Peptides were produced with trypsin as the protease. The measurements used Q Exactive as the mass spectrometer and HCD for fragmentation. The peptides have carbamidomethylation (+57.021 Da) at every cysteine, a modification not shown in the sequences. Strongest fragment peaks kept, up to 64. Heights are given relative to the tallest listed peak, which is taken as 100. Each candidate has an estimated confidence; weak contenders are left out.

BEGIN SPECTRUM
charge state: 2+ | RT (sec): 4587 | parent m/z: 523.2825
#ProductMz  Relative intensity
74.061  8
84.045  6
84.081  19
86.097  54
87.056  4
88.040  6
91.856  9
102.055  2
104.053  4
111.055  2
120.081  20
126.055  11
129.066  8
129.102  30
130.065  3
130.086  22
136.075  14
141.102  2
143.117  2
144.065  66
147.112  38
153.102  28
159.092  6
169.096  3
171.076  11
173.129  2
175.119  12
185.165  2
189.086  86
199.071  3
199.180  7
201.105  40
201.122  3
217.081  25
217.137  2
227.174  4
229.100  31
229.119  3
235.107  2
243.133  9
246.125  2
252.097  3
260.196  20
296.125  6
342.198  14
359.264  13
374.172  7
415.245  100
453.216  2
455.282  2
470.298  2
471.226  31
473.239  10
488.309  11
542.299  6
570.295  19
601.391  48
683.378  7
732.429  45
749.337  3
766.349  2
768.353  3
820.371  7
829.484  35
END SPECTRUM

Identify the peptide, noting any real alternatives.
#1 DTPMLEVLK: almost certain

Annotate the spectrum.
74.06 [imm(T)] | 84.05 [imm(E-H2O)] | 84.08 [imm(K-NH3)] | 86.10 [imm(L/I)] | 88.04 [a1] | 102.06 [imm(E)] | 104.05 [imm(M)] | 129.10 [y1-H2O] | 130.09 [y1-NH3] | 147.11 [y1] | 189.09 [a2] | 199.07 [b2-H2O] | 201.11 [internal PM-CO] | 201.12 [internal EV-CO] | 217.08 [b2] | 229.10 [internal PM] | 229.12 [internal EV] | 243.13 [internal LE] | 260.20 [y2] | 296.13 [b3-H2O] | 359.26 [y3] | 374.17 [internal MLE] | 415.25 [y7^2+] | 455.28 [internal LEVL] | 470.30 [y4-H2O] | 471.23 [internal PMLE] | 473.24 [internal MLEV] | 488.31 [y4] | 570.30 [internal PMLEV] | 601.39 [y5] | 683.38 [internal PMLEVL] | 732.43 [y6] | 768.35 [b7-H2O] | 829.48 [y7]

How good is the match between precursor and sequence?
m/z (calc) = 523.2835; error = -2.0 ppm.

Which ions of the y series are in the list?
y1, y2, y3, y4, y5, y6 and y7.

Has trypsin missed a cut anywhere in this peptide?
No.